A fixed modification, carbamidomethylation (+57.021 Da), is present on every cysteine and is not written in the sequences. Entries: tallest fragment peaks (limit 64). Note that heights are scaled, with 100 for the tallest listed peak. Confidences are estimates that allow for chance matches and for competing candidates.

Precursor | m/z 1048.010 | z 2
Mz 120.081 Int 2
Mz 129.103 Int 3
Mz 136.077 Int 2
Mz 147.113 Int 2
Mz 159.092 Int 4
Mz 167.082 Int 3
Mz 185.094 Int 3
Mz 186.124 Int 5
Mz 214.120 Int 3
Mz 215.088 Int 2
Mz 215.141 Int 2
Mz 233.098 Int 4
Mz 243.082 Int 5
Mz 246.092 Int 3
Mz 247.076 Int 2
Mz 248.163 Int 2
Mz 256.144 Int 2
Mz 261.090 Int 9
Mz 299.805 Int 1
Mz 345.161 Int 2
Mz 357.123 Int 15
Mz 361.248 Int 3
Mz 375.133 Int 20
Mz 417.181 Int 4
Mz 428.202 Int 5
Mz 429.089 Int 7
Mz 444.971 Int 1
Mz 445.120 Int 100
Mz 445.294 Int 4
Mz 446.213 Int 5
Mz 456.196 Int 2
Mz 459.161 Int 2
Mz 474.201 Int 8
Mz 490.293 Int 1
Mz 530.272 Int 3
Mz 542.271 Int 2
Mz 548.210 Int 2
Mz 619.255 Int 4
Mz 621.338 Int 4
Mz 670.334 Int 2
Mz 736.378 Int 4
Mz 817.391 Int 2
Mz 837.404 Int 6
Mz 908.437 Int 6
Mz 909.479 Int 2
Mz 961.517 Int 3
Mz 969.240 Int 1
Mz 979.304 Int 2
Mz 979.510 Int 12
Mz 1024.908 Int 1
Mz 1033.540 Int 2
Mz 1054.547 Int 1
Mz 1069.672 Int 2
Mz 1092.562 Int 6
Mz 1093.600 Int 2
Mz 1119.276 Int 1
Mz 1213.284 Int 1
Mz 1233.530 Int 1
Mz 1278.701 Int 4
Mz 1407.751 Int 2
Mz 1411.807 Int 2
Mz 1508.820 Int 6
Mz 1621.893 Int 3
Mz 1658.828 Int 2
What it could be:
1. EMNVLTEWLAATDMELTK, probability 99%
Modified residues: none; Chemical formula: C91H147N21O31S2; Theoretical neutral mass: 2094.0013 Da; Explained intensity: 33%; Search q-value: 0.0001; Protein match: Dystrophin (DMD, P11532); Order not shown by the fragments: E1-M2, L5-E7, L9-A10, T12-D13
Peak labels:
mz,ion
375.133,b3
357.123,b3-H2O
261.090,b2
474.201,b4
837.404,y7
908.437,y8
1092.562,y10
243.082,b2-H2O
621.338,y5
417.181,internal-TEW
159.092,imm(W)
233.098,a2
129.103,y1-H2O
361.248,y3
248.163,y2
456.196,b4-H2O
670.334,b6-H2O
817.391,b7
147.113,y1
345.161,internal-MNV
490.293,y4

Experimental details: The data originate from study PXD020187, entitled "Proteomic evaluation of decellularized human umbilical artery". The biological source of the sample is Homo sapiens. Sample conditions: material: umbilical artery; treatment: native (not decellularized). Proteins were proteolysed with trypsin. MS/MS on LTQ, fragmentation by HCD.